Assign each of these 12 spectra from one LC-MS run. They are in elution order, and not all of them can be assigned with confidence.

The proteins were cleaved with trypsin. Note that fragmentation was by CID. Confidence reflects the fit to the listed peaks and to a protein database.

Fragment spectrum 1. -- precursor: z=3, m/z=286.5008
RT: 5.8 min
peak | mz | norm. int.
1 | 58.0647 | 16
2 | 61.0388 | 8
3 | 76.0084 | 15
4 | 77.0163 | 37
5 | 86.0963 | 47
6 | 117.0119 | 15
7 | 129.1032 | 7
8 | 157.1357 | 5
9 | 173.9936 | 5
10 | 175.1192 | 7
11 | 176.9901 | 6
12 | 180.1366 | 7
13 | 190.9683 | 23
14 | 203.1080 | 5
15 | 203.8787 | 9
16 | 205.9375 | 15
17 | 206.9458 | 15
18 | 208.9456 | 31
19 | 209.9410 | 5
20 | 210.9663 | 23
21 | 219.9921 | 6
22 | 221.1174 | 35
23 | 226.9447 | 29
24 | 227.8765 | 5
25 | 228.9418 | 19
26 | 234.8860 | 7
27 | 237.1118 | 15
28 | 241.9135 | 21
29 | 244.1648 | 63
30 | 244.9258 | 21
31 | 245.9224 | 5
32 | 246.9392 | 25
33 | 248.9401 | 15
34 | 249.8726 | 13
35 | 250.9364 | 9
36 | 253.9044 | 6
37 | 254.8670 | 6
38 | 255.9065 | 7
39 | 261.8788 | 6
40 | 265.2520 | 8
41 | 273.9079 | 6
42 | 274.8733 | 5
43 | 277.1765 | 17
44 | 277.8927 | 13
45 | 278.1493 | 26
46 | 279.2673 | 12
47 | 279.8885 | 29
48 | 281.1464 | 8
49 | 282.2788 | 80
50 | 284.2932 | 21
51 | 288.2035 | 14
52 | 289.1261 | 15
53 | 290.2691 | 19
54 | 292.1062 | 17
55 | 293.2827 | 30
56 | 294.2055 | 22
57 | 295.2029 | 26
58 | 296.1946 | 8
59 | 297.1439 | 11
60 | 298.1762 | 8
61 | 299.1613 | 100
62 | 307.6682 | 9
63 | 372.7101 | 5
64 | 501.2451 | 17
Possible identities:
1. IAWKDPK (60%)
2. something unlisted (40%)
Labelled peaks: 86.10 imm L/I, 129.10 y1-H2O, 157.14 a2, 244.16 y2, 307.67 b5²⁺, 372.71 y6²⁺

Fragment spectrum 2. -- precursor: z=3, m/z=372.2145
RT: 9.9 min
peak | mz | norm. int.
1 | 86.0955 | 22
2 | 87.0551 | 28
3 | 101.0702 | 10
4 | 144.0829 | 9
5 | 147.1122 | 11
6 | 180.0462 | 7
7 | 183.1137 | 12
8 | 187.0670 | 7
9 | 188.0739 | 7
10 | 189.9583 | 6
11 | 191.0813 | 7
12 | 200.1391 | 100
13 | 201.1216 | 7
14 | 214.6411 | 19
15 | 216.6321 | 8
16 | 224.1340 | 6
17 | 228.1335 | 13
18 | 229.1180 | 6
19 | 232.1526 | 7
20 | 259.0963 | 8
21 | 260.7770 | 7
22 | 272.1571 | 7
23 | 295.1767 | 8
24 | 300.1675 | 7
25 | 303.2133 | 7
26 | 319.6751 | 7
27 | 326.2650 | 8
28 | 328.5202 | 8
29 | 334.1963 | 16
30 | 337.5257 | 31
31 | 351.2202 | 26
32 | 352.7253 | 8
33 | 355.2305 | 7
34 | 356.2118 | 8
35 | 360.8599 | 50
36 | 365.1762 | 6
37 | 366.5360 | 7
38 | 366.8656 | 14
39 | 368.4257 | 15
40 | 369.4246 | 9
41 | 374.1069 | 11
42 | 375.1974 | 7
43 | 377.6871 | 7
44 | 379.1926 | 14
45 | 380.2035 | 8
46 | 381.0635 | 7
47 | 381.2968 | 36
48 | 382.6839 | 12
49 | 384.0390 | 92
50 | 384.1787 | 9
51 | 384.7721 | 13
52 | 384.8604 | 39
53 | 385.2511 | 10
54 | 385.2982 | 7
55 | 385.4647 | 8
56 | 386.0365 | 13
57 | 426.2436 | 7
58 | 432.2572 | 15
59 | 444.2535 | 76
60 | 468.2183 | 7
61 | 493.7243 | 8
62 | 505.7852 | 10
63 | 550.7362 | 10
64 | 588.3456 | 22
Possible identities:
1. NIGELGVEKR (85%)
2. something unlisted (15%)
Labelled peaks: 86.10 imm L/I, 87.06 a1, 200.14 a2, 216.63 y3²⁺, 228.13 b2, 303.21 y2, 334.20 y9³⁺, 351.22 y6²⁺, 366.54 precursor-NH3³⁺, 432.26 y3, 444.25 y8²⁺, 588.35 y5

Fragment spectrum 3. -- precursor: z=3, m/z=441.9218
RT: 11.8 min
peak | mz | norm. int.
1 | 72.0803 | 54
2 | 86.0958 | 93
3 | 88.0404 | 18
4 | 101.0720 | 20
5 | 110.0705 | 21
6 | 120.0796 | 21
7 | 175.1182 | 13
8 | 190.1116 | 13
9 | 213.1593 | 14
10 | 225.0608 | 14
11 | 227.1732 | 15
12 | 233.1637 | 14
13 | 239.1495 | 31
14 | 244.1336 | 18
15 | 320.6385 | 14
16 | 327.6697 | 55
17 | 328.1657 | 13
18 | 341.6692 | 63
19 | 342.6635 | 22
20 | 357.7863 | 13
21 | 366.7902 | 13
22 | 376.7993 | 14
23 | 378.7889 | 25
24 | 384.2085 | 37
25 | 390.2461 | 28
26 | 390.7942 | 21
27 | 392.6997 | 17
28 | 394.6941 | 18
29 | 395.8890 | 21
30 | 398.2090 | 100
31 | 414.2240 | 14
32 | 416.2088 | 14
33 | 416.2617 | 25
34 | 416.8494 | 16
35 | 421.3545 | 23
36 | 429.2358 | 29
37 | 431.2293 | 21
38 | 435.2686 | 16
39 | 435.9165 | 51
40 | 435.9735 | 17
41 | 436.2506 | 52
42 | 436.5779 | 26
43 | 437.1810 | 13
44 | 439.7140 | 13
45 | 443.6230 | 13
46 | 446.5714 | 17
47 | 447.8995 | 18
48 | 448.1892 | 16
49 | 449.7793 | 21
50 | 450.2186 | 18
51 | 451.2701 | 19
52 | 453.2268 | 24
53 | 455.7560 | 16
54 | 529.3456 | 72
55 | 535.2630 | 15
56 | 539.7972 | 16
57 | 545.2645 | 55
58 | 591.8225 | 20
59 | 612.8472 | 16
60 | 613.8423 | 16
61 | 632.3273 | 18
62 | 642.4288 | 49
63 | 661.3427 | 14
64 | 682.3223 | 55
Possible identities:
1. VSRSDHLLQIR (99%)
Labelled peaks: 72.08 imm V, 86.10 imm L/I, 88.04 imm D, 101.07 imm Q, 110.07 imm H, 175.12 y1, 227.17 int. LL, 341.67 b6²⁺, 390.25 y6²⁺, 398.21 b7²⁺, 416.26 y3, 435.92 precursor-H2O³⁺, 436.25 precursor-NH3³⁺, 529.35 y4, 545.26 b5, 612.85 y10²⁺, 642.43 y5, 682.32 b6

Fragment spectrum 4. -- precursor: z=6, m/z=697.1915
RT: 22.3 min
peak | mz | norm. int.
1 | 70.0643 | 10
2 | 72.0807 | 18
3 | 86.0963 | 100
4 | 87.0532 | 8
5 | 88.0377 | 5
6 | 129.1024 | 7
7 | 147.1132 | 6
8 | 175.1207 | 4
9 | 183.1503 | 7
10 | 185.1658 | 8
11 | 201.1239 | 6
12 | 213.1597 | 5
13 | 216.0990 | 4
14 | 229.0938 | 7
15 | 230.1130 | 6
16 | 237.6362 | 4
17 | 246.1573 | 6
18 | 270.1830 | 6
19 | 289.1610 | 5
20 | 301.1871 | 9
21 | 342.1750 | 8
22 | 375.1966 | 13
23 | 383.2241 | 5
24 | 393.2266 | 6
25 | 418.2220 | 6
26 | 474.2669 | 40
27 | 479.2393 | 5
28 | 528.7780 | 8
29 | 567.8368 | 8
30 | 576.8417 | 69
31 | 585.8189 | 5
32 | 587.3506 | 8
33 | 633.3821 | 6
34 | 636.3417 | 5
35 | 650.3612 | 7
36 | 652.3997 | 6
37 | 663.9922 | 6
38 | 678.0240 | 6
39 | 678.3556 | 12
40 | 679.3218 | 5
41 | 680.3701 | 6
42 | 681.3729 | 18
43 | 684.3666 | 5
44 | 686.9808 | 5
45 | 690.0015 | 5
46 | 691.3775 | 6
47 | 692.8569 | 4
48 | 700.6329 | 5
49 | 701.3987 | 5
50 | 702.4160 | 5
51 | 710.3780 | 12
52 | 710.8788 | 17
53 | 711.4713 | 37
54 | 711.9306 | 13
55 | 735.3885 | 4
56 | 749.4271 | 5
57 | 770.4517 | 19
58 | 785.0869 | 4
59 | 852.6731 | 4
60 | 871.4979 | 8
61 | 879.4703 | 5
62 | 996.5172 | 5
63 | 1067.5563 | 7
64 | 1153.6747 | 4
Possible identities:
1. IKYTHNEAVITQAEVEEVHQFTPFHEITGGNAIVEAR (60%)
2. something unlisted (40%)
Labelled peaks: 70.06 imm P, 72.08 imm V, 86.10 imm L/I, 175.12 y1, 216.10 int. TGG, 229.09 int. GGN, 237.64 y4²⁺, 246.16 y2, 375.20 y3, 474.27 y4, 479.24 b8²⁺, 528.78 b9²⁺, 587.35 y5, 735.39 b13²⁺

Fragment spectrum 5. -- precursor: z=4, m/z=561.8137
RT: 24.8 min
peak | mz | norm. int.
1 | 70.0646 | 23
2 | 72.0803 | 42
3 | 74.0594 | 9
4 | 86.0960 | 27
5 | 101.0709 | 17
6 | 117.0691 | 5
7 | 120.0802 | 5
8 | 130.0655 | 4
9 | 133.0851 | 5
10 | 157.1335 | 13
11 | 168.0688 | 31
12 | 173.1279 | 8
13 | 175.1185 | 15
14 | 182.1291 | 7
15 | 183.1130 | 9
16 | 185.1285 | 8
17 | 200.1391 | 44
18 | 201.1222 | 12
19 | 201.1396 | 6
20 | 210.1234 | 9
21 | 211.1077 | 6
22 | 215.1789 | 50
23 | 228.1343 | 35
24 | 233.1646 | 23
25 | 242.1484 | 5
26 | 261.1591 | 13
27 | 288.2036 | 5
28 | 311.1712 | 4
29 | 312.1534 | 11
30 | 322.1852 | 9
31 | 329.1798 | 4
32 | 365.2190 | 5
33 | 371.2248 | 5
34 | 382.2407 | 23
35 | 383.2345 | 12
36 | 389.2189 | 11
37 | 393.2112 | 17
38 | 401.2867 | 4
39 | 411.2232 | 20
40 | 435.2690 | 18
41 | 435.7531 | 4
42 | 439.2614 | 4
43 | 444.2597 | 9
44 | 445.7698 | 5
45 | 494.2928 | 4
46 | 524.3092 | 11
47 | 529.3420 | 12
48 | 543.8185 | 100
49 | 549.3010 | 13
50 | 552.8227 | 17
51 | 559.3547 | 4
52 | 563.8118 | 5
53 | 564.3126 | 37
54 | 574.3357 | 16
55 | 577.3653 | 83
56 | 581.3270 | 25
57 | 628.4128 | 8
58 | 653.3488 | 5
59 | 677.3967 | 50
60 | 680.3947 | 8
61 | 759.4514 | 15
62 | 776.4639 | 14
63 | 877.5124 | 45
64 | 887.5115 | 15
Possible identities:
1. ALQGWKELPTETPLVSAYLK (90%)
Labelled peaks: 70.06 imm P, 72.08 imm V, 74.06 y1²⁺, 86.10 imm L/I, 101.07 imm Q, 157.13 a2, 185.13 b2, 445.77 y8²⁺, 494.29 y4, 581.33 y5, 680.39 y6, 776.46 y7-NH3

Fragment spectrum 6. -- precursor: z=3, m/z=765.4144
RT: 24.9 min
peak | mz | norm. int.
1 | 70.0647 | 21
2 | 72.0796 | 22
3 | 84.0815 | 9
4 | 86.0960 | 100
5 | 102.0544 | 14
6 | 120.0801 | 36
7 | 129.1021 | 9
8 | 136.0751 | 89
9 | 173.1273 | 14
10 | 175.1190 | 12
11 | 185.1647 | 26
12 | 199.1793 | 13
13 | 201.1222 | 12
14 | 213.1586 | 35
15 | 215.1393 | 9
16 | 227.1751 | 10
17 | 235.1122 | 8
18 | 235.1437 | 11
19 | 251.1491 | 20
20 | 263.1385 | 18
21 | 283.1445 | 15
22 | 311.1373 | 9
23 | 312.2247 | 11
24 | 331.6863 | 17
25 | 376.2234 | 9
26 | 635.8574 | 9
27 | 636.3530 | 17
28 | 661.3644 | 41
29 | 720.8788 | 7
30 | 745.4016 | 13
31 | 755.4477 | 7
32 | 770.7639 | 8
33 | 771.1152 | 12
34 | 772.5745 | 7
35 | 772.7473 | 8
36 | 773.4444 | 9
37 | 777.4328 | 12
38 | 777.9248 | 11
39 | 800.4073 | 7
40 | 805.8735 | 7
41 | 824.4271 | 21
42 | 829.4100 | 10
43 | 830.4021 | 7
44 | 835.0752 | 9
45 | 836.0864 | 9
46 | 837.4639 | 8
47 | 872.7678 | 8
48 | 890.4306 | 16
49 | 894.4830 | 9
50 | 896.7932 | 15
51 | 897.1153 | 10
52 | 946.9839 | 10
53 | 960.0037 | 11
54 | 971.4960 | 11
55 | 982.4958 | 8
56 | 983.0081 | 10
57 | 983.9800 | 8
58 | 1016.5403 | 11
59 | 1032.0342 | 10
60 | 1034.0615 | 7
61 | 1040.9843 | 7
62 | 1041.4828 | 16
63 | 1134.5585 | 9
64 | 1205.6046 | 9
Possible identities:
1. VYLMNSPNTVFPSDIITKVR (90%)
Labelled peaks: 70.06 imm P, 72.08 imm V, 84.08 imm K-NH3, 86.10 imm L/I, 120.08 imm F, 136.08 imm Y, 175.12 y1, 235.14 a2, 263.14 b2, 376.22 b3, 837.46 y15²⁺, 894.48 y16²⁺, 960.00 y17²⁺, 1016.54 y18²⁺

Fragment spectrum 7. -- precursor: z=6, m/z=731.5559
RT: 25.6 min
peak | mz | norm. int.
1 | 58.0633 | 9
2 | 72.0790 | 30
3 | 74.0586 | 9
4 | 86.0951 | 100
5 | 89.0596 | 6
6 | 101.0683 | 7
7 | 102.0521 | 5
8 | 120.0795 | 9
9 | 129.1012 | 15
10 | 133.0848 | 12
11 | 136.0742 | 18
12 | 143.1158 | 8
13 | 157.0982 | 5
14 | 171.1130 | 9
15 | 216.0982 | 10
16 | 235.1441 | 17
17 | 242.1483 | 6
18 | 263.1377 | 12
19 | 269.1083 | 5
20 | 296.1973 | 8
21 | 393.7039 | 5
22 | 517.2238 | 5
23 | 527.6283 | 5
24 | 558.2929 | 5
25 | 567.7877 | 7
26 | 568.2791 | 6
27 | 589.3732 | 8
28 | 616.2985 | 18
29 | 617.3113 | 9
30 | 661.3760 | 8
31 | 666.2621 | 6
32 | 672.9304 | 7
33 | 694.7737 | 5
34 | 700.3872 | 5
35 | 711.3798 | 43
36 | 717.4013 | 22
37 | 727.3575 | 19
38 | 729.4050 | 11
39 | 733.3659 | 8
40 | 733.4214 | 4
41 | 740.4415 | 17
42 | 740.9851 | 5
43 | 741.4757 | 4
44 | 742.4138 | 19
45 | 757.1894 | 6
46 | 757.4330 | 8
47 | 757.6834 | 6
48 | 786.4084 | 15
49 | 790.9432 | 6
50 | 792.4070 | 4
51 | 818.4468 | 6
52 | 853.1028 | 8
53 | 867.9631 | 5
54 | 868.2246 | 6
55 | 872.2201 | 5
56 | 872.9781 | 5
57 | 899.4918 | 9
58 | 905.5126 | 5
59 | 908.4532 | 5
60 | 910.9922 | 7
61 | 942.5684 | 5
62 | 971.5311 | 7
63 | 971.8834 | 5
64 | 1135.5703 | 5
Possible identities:
1. HMTFVIGINTNMIQAGLEAHTKVNAHVPVNVVATIQMKEK (60%)
2. something unlisted (40%)
Labelled peaks: 72.08 imm V, 74.06 y1²⁺, 86.10 imm L/I, 120.08 imm F, 129.10 y1-H2O, 269.11 b2, 296.20 int. VPV, 393.70 b7²⁺, 517.22 b4, 616.30 b5, 711.38 b6-H2O, 786.41 b7, 792.41 b14-NH3²⁺, 899.49 b8, 971.53 y27³⁺

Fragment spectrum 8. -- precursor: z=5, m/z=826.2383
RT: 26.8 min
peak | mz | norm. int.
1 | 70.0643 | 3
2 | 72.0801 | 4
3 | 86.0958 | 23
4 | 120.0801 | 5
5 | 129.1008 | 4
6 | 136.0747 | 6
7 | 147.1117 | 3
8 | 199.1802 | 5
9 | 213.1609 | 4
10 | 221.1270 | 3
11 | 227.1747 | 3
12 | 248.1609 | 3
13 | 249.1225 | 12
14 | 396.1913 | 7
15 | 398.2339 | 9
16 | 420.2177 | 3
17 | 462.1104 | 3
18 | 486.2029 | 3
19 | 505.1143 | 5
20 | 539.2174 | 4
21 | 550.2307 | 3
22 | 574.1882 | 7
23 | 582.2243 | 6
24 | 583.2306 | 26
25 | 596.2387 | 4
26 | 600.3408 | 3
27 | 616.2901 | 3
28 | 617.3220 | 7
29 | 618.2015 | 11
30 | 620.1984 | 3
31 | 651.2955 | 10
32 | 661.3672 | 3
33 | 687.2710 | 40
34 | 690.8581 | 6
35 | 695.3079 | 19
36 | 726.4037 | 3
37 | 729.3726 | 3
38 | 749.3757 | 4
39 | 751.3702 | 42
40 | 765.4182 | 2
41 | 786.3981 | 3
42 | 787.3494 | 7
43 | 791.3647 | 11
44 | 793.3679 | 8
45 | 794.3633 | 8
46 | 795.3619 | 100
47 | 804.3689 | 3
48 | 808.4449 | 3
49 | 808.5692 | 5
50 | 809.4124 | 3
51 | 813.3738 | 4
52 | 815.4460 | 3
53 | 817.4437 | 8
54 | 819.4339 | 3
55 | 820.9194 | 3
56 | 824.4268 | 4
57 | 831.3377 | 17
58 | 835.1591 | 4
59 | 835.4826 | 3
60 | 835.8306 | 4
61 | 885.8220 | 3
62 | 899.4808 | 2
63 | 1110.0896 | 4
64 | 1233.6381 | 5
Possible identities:
1. HMTFVIGINTNMIQAGLEAHTKVNAHVPVNVVATIQMK (60%)
2. something unlisted (40%)
Labelled peaks: 70.06 imm P, 72.08 imm V, 86.10 imm L/I, 120.08 imm F, 129.10 y1-H2O, 147.11 y1, 600.34 y11²⁺, 616.29 b5, 729.37 b6, 786.40 b7, 885.82 y25³⁺, 899.48 b8

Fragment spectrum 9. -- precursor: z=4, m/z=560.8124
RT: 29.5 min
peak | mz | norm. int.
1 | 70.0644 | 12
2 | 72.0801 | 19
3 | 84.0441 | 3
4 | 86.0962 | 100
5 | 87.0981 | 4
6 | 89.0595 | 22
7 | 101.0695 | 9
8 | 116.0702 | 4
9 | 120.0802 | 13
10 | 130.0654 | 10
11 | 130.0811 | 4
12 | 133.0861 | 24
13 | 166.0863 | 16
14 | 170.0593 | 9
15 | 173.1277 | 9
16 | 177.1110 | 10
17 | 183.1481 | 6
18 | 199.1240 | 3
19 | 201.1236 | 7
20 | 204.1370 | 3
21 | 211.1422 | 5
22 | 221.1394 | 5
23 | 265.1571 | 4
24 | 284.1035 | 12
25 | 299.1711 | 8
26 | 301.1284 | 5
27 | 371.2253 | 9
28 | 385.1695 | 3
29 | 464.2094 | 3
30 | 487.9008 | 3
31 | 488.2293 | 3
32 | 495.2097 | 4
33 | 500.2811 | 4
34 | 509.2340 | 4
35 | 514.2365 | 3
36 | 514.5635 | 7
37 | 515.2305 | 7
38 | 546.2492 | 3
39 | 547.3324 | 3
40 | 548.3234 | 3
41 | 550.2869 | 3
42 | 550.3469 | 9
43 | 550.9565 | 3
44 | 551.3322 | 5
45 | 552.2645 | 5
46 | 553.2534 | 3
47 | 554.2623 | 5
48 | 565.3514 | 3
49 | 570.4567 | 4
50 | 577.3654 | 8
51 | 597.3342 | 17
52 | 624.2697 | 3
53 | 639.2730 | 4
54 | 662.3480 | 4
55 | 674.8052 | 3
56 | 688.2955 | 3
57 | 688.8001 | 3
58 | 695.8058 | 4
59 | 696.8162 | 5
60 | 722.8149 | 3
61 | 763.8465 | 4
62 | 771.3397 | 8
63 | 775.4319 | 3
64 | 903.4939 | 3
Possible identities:
1. TVQGYLIQILADQSLPPEVR (90%)
Labelled peaks: 70.06 imm P, 72.08 imm V, 84.04 imm E-H2O, 86.10 imm L/I, 87.10 imm L/I iso1, 101.07 imm Q, 173.13 a2, 201.12 b2, 299.17 y5²⁺, 500.28 y4, 597.33 y5, 662.35 b6, 775.43 b7, 903.49 b8

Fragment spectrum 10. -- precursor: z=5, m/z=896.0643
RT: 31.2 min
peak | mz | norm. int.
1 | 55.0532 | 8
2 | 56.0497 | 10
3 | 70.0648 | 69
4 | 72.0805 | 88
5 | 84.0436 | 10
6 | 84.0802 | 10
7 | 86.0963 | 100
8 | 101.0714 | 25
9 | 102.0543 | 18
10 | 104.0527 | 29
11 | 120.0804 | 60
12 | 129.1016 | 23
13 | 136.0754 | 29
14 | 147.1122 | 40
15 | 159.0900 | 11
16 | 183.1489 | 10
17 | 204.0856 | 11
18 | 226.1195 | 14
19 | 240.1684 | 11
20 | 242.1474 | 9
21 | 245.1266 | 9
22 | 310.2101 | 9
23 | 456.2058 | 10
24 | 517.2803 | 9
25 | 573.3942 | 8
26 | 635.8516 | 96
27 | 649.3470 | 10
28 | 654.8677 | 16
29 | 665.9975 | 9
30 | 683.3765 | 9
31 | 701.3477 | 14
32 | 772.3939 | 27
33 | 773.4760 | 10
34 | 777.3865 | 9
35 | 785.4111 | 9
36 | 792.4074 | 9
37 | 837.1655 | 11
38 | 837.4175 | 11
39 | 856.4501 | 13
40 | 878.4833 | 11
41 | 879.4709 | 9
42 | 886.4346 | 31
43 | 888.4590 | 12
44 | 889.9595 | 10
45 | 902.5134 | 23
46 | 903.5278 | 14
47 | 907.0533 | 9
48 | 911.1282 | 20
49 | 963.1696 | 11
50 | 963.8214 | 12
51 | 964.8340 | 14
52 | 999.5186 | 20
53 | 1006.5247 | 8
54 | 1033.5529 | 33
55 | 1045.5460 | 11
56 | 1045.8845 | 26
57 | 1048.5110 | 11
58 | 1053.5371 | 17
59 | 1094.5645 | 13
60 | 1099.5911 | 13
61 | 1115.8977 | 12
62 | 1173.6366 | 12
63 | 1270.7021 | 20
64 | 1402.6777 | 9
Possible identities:
1. HKMERQELTNWEIAQTVLVALHSSSPTQEVMEEATLIVK (60%)
2. something unlisted (40%)
Labelled peaks: 70.06 imm P, 72.08 imm V, 84.04 imm E-H2O, 84.08 imm K-NH3, 86.10 imm L/I, 101.07 imm Q, 102.05 imm E, 104.05 imm M, 129.10 y1-H2O, 147.11 y1, 159.09 imm W, 456.21 int. PTQE, 517.28 y9²⁺, 573.39 y5, 666.00 b16³⁺, 773.48 y7, 785.41 y14-H2O²⁺, 902.51 y8, 963.82 b25³⁺, 1033.55 y9

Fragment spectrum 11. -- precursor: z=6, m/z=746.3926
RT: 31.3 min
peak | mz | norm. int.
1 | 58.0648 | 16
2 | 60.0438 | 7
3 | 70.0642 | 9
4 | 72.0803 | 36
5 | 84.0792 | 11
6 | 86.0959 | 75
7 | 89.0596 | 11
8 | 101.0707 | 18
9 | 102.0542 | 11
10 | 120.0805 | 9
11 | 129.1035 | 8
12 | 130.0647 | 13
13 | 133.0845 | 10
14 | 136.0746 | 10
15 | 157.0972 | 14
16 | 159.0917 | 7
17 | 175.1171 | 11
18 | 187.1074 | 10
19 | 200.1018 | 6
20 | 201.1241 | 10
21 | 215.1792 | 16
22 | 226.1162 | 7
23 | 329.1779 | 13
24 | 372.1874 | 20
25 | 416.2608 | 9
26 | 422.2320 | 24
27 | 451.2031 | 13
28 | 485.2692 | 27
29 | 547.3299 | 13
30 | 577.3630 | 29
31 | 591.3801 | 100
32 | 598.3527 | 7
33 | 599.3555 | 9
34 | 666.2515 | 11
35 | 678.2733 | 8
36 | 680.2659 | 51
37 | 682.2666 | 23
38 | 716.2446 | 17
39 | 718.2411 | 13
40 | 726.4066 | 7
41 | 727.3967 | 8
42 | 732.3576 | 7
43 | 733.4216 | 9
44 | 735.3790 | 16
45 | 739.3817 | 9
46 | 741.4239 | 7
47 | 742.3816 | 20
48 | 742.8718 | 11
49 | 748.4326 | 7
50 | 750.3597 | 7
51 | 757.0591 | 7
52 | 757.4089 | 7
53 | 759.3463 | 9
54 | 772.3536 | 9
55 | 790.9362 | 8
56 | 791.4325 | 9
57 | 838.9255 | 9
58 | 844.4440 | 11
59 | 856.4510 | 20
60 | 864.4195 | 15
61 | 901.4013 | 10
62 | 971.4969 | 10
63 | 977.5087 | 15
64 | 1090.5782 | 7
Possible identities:
1. QELTNWEIAQTVLVALHSSSPTQEVMEEATLIVKKHC(+57.02)PR (60%)
2. something unlisted (40%)
Labelled peaks: 60.04 imm S, 70.06 imm P, 72.08 imm V, 84.08 imm K-NH3, 86.10 imm L/I, 101.07 a1, 102.05 imm E, 159.09 imm W, 175.12 y1, 329.18 int. LTN, 726.41 y12²⁺, 772.35 b6, 790.94 y13²⁺, 791.43 y13²⁺ iso1, 856.45 y14²⁺, 901.40 b7

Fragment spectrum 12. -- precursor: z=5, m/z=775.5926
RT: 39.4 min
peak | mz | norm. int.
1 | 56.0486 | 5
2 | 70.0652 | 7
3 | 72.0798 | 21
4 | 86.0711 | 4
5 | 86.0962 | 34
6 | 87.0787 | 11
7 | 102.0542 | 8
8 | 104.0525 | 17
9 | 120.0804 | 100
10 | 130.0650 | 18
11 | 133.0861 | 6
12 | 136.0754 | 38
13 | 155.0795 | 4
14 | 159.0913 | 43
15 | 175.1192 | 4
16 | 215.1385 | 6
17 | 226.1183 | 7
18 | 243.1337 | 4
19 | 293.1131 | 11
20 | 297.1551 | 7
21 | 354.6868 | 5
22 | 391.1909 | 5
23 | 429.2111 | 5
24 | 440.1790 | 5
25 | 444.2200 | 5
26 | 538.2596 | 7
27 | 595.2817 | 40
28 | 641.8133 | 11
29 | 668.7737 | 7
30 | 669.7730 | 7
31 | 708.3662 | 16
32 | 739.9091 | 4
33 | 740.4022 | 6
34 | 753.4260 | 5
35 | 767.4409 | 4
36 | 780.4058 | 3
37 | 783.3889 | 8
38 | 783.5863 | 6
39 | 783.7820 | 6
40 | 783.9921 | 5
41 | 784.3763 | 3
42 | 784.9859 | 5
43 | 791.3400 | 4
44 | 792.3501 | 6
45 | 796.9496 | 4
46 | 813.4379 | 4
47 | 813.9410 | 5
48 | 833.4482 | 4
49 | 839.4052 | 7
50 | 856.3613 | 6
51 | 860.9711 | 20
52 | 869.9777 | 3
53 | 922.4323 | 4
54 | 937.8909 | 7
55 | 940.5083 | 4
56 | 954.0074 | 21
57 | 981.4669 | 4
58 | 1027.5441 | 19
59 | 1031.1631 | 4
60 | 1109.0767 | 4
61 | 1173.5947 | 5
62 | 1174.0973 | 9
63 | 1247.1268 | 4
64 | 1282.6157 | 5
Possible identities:
1. LEWPKVPSNVRSVVEWFYEFVPGAAFMLGFSER (99%)
Labelled peaks: 70.07 imm P, 72.08 imm V, 86.10 imm L/I, 102.05 imm E, 104.05 imm M, 120.08 imm F, 136.08 imm Y, 155.08 int. PG, 159.09 imm W, 175.12 y1, 215.14 a2, 226.12 int. PGA, 243.13 b2, 293.11 int. YE, 297.16 int. PGAA, 354.69 y6²⁺, 391.19 y3, 429.21 b3, 440.18 int. FYE, 444.22 int. PGAAF, 538.26 y4, 595.28 y5, 641.81 y12²⁺, 708.37 y6, 753.43 b6, 833.45 b7-NH3, 839.41 y7, 860.97 b15²⁺, 954.01 b16²⁺, 1027.54 b17²⁺, 1109.08 b18²⁺, 1173.59 b19²⁺, 1174.10 b19²⁺ iso1, 1247.13 b20²⁺, 1282.62 y12